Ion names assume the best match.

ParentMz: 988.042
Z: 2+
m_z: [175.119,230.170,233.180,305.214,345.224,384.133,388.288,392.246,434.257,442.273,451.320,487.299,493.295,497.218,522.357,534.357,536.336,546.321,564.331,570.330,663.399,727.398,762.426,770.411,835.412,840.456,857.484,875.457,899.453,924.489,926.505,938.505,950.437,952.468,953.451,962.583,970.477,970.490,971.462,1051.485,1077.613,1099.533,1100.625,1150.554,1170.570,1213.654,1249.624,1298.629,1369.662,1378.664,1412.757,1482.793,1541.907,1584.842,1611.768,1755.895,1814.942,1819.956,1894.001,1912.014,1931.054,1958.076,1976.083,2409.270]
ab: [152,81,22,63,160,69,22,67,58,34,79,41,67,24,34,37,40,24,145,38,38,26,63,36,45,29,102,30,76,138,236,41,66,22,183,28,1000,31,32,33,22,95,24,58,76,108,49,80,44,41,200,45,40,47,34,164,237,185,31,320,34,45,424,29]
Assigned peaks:
175.119 y1
487.299 y4
875.457 y8
1213.654 y11
1482.793 y14
392.246 b1
493.295 b2
564.331 b3
762.426 b5
1100.625 b8
770.411 y7-H2O
546.321 b3-H2O
1584.842 b13-NH3
536.336 a3
305.214 cleaved tag
Shortlist:
* [TMTpro]-STAPTPQLSTAEIAQR: good, 90%
Calculated mass: 1974.0707 Da
Backbone bonds with an ion: 7 of 15
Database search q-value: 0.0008

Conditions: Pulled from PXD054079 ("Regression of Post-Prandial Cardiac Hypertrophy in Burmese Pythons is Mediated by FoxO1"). Source organism: Python bivittatus. Conditions of this sample: material: heart ventricle tissue; mixed: pooled feeding timepoints (TMT multiplex). Digestion protease: trypsin. Instrument | Q Exactive HF-X. Multiply charged fragments may be listed at their singly charged m/z, since the data were charge-deconvoluted.